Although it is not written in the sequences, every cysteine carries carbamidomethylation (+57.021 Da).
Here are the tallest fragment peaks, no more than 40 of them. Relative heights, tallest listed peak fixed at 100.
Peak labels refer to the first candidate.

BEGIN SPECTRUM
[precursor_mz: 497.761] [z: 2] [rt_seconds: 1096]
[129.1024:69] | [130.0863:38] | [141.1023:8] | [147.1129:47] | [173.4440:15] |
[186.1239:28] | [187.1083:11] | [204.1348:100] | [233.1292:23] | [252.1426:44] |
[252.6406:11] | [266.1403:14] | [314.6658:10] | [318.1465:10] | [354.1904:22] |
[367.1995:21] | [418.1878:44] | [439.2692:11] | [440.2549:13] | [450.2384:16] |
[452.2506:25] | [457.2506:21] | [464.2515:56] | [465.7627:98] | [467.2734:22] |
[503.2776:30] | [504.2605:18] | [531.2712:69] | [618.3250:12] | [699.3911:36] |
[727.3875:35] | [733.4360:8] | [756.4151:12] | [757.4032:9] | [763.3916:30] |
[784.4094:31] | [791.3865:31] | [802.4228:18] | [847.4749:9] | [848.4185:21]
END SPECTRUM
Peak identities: 147.1129 -> y1, 204.1348 -> y2, 367.1995 -> y3, 464.2515 -> y4, 733.4360 -> y6, 847.4749 -> y7, 418.1878 -> b3, 531.2712 -> b4, 266.1403 -> b4^2, 314.6658 -> b5^2, 791.3865 -> b6, 129.1024 -> y1-H2O, 130.0863 -> y1-NH3, 186.1239 -> y2-H2O, 187.1083 -> y2-NH3, 354.1904 -> b3-CH4SO, 467.2734 -> b4-CH4SO, 727.3875 -> b6-CH4SO, 784.4094 -> b7-CH4SO, 503.2776 -> a4, 763.3916 -> a6, 465.7627 -> precursor-CH4SO^2, 318.1465 -> int. PYG
Peptide candidates:
1. M[Oxidation]NRIPYGK (prob. 99%)
Molecular formula: C43H71N13O12S | Bonds covered: 7 of 7 | Taxon: Fusobacterium nucleatum

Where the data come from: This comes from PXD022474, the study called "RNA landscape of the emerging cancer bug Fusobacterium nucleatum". Organism of origin: Fusobacterium nucleatum subsp. nucleatum ATCC 23726. The study maps the RNA landscape of Fusobacterium nucleatum and tests the regulatory sRNA FoxI by proteomics. Total protein or outer membrane fractions were analysed from bacteria carrying an empty vector, a FoxI overexpression plasmid, or a plasmid expressing the mutant FoxI-3C, with a gel region of interest analysed. Recorded for this sample: strain: ATCC 23726. Digestion was done with trypsin. The fragmentation method was HCD, and the measurements were made on Orbitrap Fusion.